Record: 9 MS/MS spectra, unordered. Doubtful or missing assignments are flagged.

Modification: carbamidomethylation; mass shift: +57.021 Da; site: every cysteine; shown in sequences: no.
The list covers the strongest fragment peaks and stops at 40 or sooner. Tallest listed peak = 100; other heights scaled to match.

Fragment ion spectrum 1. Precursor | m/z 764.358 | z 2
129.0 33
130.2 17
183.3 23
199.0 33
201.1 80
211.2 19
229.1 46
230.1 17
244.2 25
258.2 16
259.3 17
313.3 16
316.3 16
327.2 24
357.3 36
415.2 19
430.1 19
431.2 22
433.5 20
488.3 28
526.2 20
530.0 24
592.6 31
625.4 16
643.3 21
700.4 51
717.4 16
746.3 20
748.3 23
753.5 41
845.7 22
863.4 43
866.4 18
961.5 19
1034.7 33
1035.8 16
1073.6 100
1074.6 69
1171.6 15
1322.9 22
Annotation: y9 961.5, y10 +L 1074.6, y11 +P 1171.6, b2 +VE 229.1, b3 +Q 357.3, y1-H2O 129.0, y5-H3PO4 415.2, y7-H3PO4 643.3, y8-H3PO4 700.4, y9-H3PO4 863.4, y11-H3PO4 1073.6, b2-H2O 211.2, a2 201.1
Interpretation: VEQPLYGLDGS(ph)AAK
Estimated confidence: 99%
Residues whose order the peaks leave open: V1-E2, Y6-K14

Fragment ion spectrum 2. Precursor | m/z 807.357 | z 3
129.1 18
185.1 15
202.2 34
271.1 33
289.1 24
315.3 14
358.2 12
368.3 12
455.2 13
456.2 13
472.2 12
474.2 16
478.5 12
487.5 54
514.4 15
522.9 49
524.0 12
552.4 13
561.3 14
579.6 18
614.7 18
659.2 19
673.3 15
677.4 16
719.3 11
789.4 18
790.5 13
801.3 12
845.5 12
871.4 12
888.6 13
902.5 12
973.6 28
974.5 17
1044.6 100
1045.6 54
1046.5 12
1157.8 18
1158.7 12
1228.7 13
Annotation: none
Interpretation: not identified

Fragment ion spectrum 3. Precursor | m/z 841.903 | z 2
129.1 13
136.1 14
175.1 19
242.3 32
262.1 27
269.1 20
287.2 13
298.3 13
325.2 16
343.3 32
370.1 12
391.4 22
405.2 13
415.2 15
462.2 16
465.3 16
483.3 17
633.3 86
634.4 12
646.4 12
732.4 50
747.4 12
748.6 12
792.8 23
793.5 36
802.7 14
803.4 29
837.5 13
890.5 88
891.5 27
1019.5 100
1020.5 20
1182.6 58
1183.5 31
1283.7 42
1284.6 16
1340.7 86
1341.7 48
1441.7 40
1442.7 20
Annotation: none
Interpretation: unassigned

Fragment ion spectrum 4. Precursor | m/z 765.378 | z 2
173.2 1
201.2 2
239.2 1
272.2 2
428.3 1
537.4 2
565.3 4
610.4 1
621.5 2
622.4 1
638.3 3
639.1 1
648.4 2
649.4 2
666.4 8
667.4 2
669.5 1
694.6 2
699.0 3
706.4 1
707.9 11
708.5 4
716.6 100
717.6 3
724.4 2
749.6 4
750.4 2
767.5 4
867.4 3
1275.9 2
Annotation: none
Interpretation: no peptide assigned

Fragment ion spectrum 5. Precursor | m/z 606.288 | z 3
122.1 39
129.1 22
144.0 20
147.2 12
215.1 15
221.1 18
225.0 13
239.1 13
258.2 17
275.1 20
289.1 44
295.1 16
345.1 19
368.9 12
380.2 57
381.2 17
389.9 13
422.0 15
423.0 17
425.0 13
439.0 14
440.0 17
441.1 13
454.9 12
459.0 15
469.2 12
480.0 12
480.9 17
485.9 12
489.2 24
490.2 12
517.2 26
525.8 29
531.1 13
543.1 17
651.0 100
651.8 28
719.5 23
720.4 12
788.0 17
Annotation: none
Interpretation: no confident match

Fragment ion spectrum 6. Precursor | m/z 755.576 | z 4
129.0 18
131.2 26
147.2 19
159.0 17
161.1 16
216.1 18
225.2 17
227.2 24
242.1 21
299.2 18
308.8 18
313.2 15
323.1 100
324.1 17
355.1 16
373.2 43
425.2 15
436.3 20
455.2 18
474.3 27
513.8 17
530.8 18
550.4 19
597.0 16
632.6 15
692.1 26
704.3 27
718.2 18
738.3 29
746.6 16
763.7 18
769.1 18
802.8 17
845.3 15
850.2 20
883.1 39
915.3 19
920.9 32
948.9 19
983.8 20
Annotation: none
Interpretation: no confident match

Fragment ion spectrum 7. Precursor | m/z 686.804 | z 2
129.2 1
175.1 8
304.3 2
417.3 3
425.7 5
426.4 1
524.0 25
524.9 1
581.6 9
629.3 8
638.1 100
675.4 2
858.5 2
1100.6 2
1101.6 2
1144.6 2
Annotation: none
Interpretation: none found

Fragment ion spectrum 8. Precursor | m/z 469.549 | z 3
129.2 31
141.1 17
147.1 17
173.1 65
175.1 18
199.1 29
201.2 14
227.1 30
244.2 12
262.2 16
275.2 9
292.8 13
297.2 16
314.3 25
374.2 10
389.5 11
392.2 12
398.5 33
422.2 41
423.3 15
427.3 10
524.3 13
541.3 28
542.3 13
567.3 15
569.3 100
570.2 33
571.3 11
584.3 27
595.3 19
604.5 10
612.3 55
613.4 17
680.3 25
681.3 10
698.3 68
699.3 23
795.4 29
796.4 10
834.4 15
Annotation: none
Interpretation: not identified

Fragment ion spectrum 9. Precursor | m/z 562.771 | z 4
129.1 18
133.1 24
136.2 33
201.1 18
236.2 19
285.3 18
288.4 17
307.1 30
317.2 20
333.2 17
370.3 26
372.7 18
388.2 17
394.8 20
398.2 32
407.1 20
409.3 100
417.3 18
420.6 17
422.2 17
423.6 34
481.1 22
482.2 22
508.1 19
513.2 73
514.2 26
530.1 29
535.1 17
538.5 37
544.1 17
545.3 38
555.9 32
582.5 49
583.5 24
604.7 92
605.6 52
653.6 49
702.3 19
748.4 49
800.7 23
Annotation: none
Interpretation: no confident match

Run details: The sample derives from Homo sapiens. SFB-tagged bait transfected into HEK293T; streptavidin then S-protein tandem affinity purification; short in-gel trypsin digestion; C18 nanoLC (Xselect CSH, 100 min) on Orbitrap Fusion, top-10 DDA with HCD, ion-trap MS2. Spectra from Orbitrap Fusion. Fragment m/z values are accurate only to about 0.5.